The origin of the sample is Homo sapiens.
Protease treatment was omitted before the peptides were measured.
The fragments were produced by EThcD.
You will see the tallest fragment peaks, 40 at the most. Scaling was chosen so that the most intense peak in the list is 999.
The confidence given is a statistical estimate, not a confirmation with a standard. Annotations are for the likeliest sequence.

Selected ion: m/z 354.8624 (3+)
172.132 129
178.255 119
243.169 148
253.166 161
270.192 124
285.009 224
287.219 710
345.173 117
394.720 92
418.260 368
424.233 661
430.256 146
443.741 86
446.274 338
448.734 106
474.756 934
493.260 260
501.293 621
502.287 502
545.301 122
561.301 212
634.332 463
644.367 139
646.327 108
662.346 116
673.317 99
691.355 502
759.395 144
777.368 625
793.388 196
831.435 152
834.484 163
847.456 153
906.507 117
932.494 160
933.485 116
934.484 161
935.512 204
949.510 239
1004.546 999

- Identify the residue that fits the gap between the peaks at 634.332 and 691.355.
  The separation is 57.023, consistent with glycine (G) at residue mass 57.021.

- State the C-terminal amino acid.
  Leucine or isoleucine [L/I].

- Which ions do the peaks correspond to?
  - b_2-NH3, 253.166
- b_2, 270.192
- c_2, 287.219
- c_3, 418.260
- c_7²⁺, 424.233
- z_4, 430.256
- y_4, 446.274
- c_8²⁺, 474.756
- b_4, 502.287
- y_5, 561.301
- c_5, 634.332
- z_6, 646.327
- y_6, 662.346
- c_6, 691.355
- z_7, 777.368
- y_7, 793.388
- c_7, 847.456
- z_8+H, 934.484

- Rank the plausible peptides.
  {"IRMTDGRTL": "very high, 99%"}

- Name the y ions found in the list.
  y4, y5, y6 and y7.